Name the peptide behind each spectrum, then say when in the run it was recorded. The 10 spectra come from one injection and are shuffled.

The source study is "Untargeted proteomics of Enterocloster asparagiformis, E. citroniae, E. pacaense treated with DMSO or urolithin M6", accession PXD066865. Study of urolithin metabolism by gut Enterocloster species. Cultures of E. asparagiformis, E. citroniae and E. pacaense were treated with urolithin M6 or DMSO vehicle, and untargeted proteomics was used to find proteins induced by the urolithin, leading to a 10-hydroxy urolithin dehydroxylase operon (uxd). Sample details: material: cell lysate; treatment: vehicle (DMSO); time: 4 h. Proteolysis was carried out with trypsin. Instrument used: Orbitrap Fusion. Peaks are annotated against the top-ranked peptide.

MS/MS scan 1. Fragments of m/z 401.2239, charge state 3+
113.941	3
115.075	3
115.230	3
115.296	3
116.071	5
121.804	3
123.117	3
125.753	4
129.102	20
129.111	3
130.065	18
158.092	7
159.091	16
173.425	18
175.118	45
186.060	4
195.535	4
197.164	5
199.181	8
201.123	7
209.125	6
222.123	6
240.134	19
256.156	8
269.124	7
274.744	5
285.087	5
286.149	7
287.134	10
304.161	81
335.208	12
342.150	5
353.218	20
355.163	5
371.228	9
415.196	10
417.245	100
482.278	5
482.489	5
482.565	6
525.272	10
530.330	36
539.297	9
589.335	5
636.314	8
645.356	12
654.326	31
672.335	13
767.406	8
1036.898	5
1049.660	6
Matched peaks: y1 (175.118); y2 (304.161); y3 (417.245); y3++ (209.125); y4 (530.330); y5 (645.356); b3 (371.228); b5 (672.335); y1-NH3 (158.092); y2-H2O (286.149); y2-NH3 (287.134); b2-H2O (240.134); b3-H2O (353.218); b4-H2O (539.297); b5-H2O (654.326); b6-H2O (767.406); int IWD (415.196); immonium W (159.091)
Candidates, best first:
1. EKIWDLIER (prob. 0.99)
RT: 101.8 min

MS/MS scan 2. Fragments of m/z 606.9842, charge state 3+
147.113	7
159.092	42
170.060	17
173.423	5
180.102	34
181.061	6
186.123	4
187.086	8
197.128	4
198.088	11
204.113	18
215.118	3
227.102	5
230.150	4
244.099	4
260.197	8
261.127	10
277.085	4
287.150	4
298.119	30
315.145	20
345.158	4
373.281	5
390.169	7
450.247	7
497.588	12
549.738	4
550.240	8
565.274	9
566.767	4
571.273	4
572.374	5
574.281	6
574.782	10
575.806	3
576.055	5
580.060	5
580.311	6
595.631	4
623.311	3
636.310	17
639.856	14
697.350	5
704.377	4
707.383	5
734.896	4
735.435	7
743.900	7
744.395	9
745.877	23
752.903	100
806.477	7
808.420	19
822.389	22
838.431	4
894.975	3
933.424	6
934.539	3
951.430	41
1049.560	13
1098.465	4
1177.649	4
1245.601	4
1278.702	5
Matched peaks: y1 (147.113); y2 (260.197); y3 (373.281); y5 (572.374); y6 (735.435); y7 (806.477); y8 (934.539); y9 (1049.560); y10 (1177.649); y11 (1278.702); y11++ (639.856); y12++ (704.377); y13++ (752.903); b2 (315.145); y13-H2O++ (743.900); y13-NH3++ (744.395); y14-NH3++ (808.420); b2-NH3 (298.119); a2 (287.150); int PE (227.102); int TK (230.150); int PETKD (571.273); immonium W (159.092)
Candidates, best first:
1. WQPETKDQAYAQLLK (prob. 0.99)
Likely co-fragmented peptide: IM[Oxidation]EWADQFR (2+), giving b2 (261.127); b3 (390.169); y3 (450.247); y4 (565.274); y5 (636.310); y6 (822.389); y7 (951.430); y8 (1098.465)
RT: 88.7 min

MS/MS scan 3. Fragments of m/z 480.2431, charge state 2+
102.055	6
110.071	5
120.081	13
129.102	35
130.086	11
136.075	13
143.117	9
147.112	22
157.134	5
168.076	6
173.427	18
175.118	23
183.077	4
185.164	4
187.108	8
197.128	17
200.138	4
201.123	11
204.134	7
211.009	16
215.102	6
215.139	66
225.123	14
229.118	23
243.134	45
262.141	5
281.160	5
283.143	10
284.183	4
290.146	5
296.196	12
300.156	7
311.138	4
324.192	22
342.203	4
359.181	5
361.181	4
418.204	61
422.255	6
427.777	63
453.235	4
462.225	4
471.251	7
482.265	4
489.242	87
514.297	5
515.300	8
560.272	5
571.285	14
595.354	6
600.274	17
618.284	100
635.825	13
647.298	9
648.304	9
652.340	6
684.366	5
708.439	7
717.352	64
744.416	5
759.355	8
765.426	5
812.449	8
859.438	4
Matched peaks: y1 (175.118); y2 (290.146); y3 (361.181); y4 (418.204); y5 (489.242); y6 (618.284); y7 (717.352); y7++ (359.181); b2 (243.134); b3 (342.203); y6-H2O (600.274); b2-H2O (225.123); b3-H2O (324.192); b4-H2O (453.235); a1 (102.055); a2 (215.139); int VE-CO (201.123); int VE (229.118); int VEA (300.156)
Candidates, best first:
1. ELVEAGADR (prob. 0.99)
RT: 44.2 min

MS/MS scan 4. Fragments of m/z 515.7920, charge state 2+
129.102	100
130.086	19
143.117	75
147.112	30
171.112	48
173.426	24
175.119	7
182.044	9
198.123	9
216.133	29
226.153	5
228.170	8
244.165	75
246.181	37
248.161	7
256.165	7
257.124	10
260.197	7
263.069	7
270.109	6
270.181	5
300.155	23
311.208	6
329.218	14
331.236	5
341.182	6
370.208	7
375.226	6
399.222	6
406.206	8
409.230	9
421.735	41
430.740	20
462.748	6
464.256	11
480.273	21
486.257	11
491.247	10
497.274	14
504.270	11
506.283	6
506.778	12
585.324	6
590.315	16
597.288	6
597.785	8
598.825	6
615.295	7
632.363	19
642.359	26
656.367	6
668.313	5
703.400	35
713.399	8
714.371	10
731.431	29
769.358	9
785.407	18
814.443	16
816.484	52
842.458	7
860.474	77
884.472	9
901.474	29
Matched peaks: y1 (147.112); y2 (246.181); y3 (375.226); y4 (504.270); y5 (632.363); y6 (731.431); y7 (860.474); y7++ (430.740); y8++ (480.273); b2 (171.112); b3 (300.155); b4 (399.222); b6 (656.367); b7 (785.407); b8 (884.472); y1-H2O (129.102); y1-NH3 (130.086); y2-H2O (228.170); y4-H2O (486.257); y7-H2O (842.458); y7-H2O++ (421.735); a2 (143.117); precursor-H2O++ (506.778)
Candidates, best first:
1. AVEVKEEVK (prob. 0.99)
RT: 33.4 min

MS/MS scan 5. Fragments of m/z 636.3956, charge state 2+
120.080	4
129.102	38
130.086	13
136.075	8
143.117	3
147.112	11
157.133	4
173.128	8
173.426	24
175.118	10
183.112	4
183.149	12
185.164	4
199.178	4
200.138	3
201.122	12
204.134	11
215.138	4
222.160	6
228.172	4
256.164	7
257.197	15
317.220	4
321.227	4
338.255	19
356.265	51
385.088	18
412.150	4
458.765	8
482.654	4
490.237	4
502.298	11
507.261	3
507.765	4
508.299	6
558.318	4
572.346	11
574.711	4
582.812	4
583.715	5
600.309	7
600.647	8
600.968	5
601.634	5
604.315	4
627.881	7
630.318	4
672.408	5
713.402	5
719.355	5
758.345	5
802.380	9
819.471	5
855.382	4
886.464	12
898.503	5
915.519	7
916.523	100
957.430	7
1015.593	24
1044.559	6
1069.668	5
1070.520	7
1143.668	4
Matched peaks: y1 (147.112); y2 (204.134); y3 (317.220); y5 (502.298); y7 (672.408); y8 (819.471); y9 (916.523); y9++ (458.765); y10 (1015.593); y10++ (508.299); y11++ (572.346); b2 (257.197); b3 (356.265); y1-H2O (129.102); y1-NH3 (130.086); b3-H2O (338.255); precursor-NH3++ (627.881); int KV (228.172); int PFGIGQ (600.309); immonium F (120.080)
Candidates, best first:
1. KKVPFGIGQIGK (prob. 0.99)
RT: 66.0 min

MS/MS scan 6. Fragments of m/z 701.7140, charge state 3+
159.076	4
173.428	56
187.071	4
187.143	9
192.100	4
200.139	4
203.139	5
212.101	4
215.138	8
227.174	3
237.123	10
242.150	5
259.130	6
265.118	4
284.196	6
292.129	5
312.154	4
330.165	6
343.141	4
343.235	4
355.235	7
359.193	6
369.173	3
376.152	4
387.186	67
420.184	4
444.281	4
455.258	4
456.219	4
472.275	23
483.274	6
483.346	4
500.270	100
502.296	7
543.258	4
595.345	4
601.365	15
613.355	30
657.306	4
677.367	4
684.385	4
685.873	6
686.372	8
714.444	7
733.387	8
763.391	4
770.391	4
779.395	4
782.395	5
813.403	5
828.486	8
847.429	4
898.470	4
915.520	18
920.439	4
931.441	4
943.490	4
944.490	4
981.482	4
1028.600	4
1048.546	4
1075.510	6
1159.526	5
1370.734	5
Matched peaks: y4 (502.296); y5 (601.365); y6 (714.444); y7 (828.486); y8 (915.520); y9 (1028.600); y13 (1370.734); y13++ (685.873); b2 (215.138); b6 (733.387); b9 (944.490); b10 (1075.510); y13-NH3++ (677.367); b7-NH3 (813.403); a2 (187.143); y13++ isotope (686.372)
Candidates, best first:
1. TLQYQVPGGMLSNLVNQLK (prob. 0.99)
RT: 141.3 min

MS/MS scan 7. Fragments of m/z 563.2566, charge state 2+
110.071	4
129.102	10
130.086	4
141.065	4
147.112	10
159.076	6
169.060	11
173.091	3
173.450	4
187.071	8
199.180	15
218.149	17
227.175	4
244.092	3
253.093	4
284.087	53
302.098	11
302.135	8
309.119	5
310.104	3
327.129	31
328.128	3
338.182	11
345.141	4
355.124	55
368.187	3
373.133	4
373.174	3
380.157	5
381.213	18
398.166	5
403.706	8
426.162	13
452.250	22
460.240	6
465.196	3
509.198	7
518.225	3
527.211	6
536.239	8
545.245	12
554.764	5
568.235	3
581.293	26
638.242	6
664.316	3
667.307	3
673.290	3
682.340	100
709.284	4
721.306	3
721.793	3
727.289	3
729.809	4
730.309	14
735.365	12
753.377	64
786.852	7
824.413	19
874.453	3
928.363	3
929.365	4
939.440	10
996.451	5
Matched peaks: y1 (147.112); y2 (218.149); y3 (381.213); y4 (452.250); y5 (581.293); y6 (682.340); y7 (753.377); y8 (824.413); y9 (939.440); b2 (187.071); b3 (302.098); b4 (373.133); y1-H2O (129.102); y1-NH3 (130.086); y7-H2O (735.365); y7-H2O++ (368.187); y8-H2O++ (403.706); b2-H2O (169.060); b3-H2O (284.087); b4-H2O (355.124); b5-H2O (426.162); b6-H2O (527.211); b8-H2O (727.289); a2 (159.076); a4 (345.141); int AT (173.091); int GDA (244.092); int ATE (302.135); int AATE (373.174); int TEAY (465.196)
Candidates, best first:
1. EGDAATEAYAK (prob. 0.99)
RT: 39.8 min

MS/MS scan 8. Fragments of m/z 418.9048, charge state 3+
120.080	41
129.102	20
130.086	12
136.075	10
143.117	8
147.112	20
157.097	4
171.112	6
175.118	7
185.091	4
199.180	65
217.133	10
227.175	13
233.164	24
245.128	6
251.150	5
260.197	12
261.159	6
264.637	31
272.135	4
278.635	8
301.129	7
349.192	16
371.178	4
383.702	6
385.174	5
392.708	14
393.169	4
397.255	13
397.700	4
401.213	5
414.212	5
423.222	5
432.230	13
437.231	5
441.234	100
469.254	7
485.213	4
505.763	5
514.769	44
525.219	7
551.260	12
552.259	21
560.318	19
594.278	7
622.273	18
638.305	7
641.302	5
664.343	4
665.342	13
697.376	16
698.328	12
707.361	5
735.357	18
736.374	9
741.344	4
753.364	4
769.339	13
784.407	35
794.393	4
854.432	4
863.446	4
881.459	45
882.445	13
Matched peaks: y1 (147.112); y2 (260.197); y3 (397.255); y4 (560.318); y5 (697.376); y5++ (349.192); y6 (784.407); y6++ (392.708); y7 (881.459); y7++ (441.234); y8++ (514.769); b2 (227.175); y1-H2O (129.102); y1-NH3 (130.086); y6-H2O++ (383.702); y7-H2O (863.446); y7-H2O++ (432.230); y8-H2O++ (505.763); a2 (199.180); int PS-CO (157.097); int PS (185.091); int FP-CO (217.133); int IF-CO (233.164); int FP (245.128); int HI (251.150); int IF (261.159); int HY (301.129); int YHI (414.212); int PSHY (485.213); int SHYH (525.219); int PSHYH (622.273); int PSHYHI (735.357); immonium F (120.080); immonium Y (136.075)
Candidates, best first:
1. IIFPSHYHIK (prob. 0.99)
RT: 68.9 min

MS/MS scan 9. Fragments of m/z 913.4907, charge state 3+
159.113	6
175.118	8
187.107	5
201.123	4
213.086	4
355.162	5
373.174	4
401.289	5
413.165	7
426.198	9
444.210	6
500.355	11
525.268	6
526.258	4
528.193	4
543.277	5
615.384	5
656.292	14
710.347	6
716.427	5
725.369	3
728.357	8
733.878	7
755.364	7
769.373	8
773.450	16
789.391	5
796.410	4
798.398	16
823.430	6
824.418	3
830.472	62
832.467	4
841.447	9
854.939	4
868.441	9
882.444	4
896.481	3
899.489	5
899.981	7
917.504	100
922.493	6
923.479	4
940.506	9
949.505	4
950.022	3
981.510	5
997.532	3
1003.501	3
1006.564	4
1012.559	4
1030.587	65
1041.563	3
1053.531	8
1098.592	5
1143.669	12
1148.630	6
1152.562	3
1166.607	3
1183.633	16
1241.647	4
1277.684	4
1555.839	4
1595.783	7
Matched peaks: y1 (175.118); y3 (401.289); y4 (500.355); y5 (615.384); y6 (716.427); y7 (773.450); y8 (830.472); y9 (917.504); y10 (1030.587); y11 (1143.669); y15 (1555.839); y17++ (899.981); y18++ (949.505); y20++ (1041.563); y21++ (1098.592); b2 (187.107); b4 (373.174); b5 (444.210); b6 (543.277); b8 (728.357); b9 (841.447); b10 (940.506); b12 (1183.633); b15++ (733.878); b16 (1595.783); b16++ (798.398); b17++ (854.939); y9-H2O (899.489); y19-NH3++ (997.532); b4-H2O (355.162); b5-H2O (426.198); b6-H2O (525.268); b8-H2O (710.347); b9-H2O (823.430); b9-NH3 (824.418); b10-H2O (922.493); b10-NH3 (923.479); b12-NH3 (1166.607); b15-NH3++ (725.369); b16-H2O++ (789.391); b21-NH3++ (1003.501); b22-H2O++ (1053.531); a2 (159.113); int IS (201.123); int DP (213.086); int PDAE (413.165)
Candidates, best first:
1. SVADAVNALVKDPDAEIISGGTDVLIR (prob. 0.99)
RT: 139.1 min

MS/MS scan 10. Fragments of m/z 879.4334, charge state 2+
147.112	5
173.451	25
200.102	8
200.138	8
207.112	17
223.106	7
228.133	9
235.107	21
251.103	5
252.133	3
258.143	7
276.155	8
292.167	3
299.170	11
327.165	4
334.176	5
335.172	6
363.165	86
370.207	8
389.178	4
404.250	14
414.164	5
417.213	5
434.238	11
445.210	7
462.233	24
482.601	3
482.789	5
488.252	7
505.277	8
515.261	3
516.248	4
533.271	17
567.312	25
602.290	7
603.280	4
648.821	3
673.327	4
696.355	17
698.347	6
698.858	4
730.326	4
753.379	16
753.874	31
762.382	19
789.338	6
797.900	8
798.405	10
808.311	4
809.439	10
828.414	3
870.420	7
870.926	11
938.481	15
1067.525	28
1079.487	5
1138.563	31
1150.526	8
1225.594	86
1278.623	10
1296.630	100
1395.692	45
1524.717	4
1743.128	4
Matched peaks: y1 (147.112); y2 (276.155); y3 (404.250); y4 (567.312); y5 (696.355); y6 (809.439); y7 (938.481); y8 (1067.525); y9 (1138.563); y10 (1225.594); y11 (1296.630); y11++ (648.821); y12 (1395.692); y12++ (698.347); y13++ (762.382); y14++ (797.900); b2 (235.107); b3 (363.165); b4 (462.233); b5 (533.271); y2-H2O (258.143); y11-H2O (1278.623); y13-H2O++ (753.379); y13-NH3++ (753.874); b4-NH3 (445.210); b5-H2O (515.261); b5-NH3 (516.248); b6-H2O (602.290); b6-NH3 (603.280); b7-H2O (673.327); a2 (207.112); a3 (335.172); a4 (434.238); a5 (505.277); precursor-H2O++ (870.420); precursor-NH3++ (870.926); int AQ (200.102); int QV-CO (200.138); int QV (228.133); int YK (292.167); int AQV (299.170); int AQVA (370.207); y14++ isotope (798.405)
Candidates, best first:
1. YAQVASAEEIEYKEK (prob. 0.99)
RT: 64.8 min